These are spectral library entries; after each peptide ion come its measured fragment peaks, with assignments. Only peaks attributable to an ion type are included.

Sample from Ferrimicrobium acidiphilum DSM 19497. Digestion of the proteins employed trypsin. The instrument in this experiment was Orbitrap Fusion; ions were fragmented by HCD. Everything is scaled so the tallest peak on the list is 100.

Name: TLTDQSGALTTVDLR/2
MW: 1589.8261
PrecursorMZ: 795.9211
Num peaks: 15
187.145 27 a2
215.139 42 b2
288.202 17 y2
403.229 19 y3
603.350 34 y5
704.399 47 y6
786.906 18 p-H2O²⁺
787.419 31 p-NH3²⁺
817.482 50 y7
888.512 33 y8
945.540 94 y9
1032.571 100 y10
1160.624 27 y11
1275.663 36 y12
1376.708 47 y13
Match probability: 0.99

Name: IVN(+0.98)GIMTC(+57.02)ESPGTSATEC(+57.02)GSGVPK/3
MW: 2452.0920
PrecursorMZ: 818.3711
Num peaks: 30
185.165 27 a2
213.160 23 b2
226.156 10 y2-H2O
244.166 100 y2
256.129 9 PGT internal
286.141 13 N(+0.98)GI internal
385.209 26 b4
470.299 20 a5
498.293 26 b5
544.309 20 y6
629.337 21 b6
665.309 27 y14-H2O²⁺
674.315 54 y14²⁺
704.340 42 y7
717.838 9 y15²⁺
730.380 16 b7
833.386 41 y8
903.895 12 y18-H2O²⁺
934.432 91 y9
969.405 10 y19-H2O²⁺
1005.463 29 y10
1019.460 14 b9
1074.487 10 y11-H2O
1088.471 21 b10-H2O
1092.498 39 y11
1106.484 42 b10
1250.572 10 y13
1329.609 27 y14-H2O
1347.626 46 y14
1434.667 10 y15
Match probability: 0.95